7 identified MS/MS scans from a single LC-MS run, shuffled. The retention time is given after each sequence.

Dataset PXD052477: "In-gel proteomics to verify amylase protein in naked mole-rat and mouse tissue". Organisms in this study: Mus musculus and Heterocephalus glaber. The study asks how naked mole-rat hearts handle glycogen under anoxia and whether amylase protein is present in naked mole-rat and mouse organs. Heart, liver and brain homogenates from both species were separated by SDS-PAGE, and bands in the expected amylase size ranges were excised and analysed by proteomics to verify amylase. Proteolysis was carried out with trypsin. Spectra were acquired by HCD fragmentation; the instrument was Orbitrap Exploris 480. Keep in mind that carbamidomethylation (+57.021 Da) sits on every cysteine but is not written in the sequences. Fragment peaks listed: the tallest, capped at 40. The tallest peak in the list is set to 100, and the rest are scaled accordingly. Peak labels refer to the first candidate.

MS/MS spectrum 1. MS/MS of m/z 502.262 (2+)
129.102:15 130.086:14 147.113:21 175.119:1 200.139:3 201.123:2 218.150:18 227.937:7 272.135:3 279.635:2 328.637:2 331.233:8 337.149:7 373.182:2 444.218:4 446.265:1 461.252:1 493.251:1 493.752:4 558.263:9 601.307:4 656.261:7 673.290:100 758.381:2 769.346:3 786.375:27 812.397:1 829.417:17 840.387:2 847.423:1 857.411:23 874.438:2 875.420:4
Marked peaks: y1-H2O at 129.102 | y1-NH3 at 130.086 | y1 at 147.113 | y2-H2O at 200.139 | y2-NH3 at 201.123 | y2 at 218.150 | b2 at 272.135 | b5^2 at 279.635 | b6-NH3^2 at 328.637 | y3 at 331.233 | b6^2 at 337.149 | b3 at 373.182 | b4 at 444.218 | y4 at 446.265 | precursor-NH3^2 at 493.752 | b5 at 558.263 | b6-NH3 at 656.261 | b6 at 673.290 | a7 at 758.381 | b7-NH3 at 769.346 | b7 at 786.375 | a8 at 829.417 | b8-NH3 at 840.387 | y8 at 847.423 | b8 at 857.411
Candidate sequences:
1. RDTANDLAK | 0.99
tR = 9.9 min

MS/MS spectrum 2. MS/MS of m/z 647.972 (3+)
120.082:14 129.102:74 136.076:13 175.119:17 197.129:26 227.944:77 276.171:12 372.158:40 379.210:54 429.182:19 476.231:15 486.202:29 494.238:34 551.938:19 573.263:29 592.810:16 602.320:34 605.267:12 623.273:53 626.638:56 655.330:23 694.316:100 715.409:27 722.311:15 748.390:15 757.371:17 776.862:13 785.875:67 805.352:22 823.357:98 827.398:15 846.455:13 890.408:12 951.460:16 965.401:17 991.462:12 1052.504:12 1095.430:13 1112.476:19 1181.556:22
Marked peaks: immonium F at 120.082 | y1 at 175.119 | a2 at 197.129 | internal FK at 276.171 | b3 at 372.158 | y3 at 379.210 | b4 at 429.182 | y8^2 at 476.231 | b5 at 486.202 | y4 at 494.238 | y5-H2O at 605.267 | y5 at 623.273 | precursor-CH4SO^3 at 626.638 | y11^2 at 655.330 | y6 at 694.316 | y13^2 at 757.371 | y14^2 at 785.875 | y7-H2O at 805.352 | y7 at 823.357 | b8 at 890.408 | y8 at 951.460 | b9 at 991.462 | y9 at 1052.504 | y10 at 1181.556
Candidate sequences:
1. [Gln->pyro-Glu]-QIM[Oxidation]GGFKETKEAEDGFR | 0.99
tR = 35.0 min

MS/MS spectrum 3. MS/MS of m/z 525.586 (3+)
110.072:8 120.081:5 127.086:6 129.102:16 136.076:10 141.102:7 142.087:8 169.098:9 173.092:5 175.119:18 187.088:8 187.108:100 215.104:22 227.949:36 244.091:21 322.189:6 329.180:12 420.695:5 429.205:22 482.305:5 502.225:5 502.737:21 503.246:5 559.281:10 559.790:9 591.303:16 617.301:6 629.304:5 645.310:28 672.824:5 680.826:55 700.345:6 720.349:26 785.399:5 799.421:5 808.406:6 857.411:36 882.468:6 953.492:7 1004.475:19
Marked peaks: immonium H at 110.072 | immonium F at 120.081 | y1 at 175.119 | a2 at 187.108 | b2 at 215.104 | internal AGD at 244.091 | y6-NH3^2 at 420.695 | y6^2 at 429.205 | y7^2 at 502.737 | y8^2 at 559.281 | y4 at 591.303 | y10^2 at 645.310 | y11^2 at 680.826 | y5 at 720.349 | y6 at 857.411 | y7 at 1004.475
Candidate sequences:
1. DVAGDIFHEQCKR | 0.99
tR = 31.1 min

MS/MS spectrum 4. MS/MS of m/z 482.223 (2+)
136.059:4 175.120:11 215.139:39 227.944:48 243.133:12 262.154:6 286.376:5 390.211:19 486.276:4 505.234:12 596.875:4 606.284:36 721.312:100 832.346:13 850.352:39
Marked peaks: y1 at 175.120 | a2 at 215.139 | b2 at 243.133 | y2 at 262.154 | y3 at 390.211 | y4 at 505.234 | y5 at 606.284 | y6 at 721.312 | y7-H2O at 832.346 | y7 at 850.352
Candidate sequences:
1. LEDTDQSR | 0.99
tR = 8.5 min

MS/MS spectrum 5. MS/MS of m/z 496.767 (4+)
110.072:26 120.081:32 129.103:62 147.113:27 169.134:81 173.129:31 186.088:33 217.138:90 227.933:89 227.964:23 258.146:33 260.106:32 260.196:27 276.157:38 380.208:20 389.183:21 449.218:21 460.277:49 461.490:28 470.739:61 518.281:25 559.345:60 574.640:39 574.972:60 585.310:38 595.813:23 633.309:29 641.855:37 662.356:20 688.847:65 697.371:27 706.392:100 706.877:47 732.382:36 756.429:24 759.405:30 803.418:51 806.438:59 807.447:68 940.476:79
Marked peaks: immonium H at 110.072 | y1-H2O at 129.103 | y1 at 147.113 | a2 at 217.138 | y2-H2O at 258.146 | y2 at 276.157 | y8^2 at 470.739 | y4 at 518.281 | y10^2 at 585.310 | y5 at 633.309 | y11^2 at 641.855 | y12-H2O^2 at 697.371 | y6 at 732.382 | y7 at 803.418 | y14^2 at 806.438 | y8 at 940.476
Candidate sequences:
1. IMQTVEITKHAVDIEEK | 0.99
tR = 36.1 min

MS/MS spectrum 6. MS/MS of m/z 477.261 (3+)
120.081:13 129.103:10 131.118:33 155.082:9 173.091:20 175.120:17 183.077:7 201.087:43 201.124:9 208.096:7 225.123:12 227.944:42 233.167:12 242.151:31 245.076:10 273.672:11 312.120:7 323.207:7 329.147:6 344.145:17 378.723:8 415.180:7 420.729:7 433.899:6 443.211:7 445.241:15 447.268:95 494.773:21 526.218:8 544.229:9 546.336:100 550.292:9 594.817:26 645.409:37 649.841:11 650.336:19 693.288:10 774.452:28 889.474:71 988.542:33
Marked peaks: internal AE-CO at 173.091 | y1 at 175.120 | internal AE-H2O at 183.077 | internal AE at 201.087 | b2-NH3 at 225.123 | b2 at 242.151 | internal DE at 245.076 | y5^2 at 273.672 | y6^2 at 323.207 | internal QAE at 329.147 | internal EVD at 344.145 | y7-H2O^2 at 378.723 | internal AEVD at 415.180 | internal VDEV at 443.211 | y8^2 at 445.241 | y4 at 447.268 | y9^2 at 494.773 | y5 at 546.336 | y10-H2O^2 at 550.292 | y11^2 at 594.817 | y6 at 645.409 | y12-H2O^2 at 649.841 | y12-NH3^2 at 650.336 | y7 at 774.452 | y8 at 889.474 | y9 at 988.542
Candidate sequences:
1. LQAEVDEVVGSKR | 0.99
tR = 28.6 min

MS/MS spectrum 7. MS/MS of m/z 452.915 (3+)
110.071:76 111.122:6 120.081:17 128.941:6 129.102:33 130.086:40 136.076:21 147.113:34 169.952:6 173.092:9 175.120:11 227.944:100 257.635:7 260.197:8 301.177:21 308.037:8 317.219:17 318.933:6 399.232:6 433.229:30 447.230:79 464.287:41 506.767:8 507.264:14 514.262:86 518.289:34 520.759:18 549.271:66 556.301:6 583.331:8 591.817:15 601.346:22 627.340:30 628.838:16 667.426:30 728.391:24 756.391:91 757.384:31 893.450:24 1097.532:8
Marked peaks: immonium H at 110.071 | immonium F at 120.081 | y1-H2O at 129.102 | y1-NH3 at 130.086 | y1 at 147.113 | b4^2 at 257.635 | y2 at 260.197 | y5^2 at 301.177 | y3 at 317.219 | b3 at 399.232 | b7^2 at 447.230 | y4 at 464.287 | b4 at 514.262 | b8^2 at 520.759 | b9^2 at 549.271 | y5 at 601.346 | b5 at 627.340 | a6 at 728.391 | b6 at 756.391 | b7 at 893.450 | b9 at 1097.532
Candidate sequences:
1. IREDIEHFGIK | 0.99
tR = 32.6 min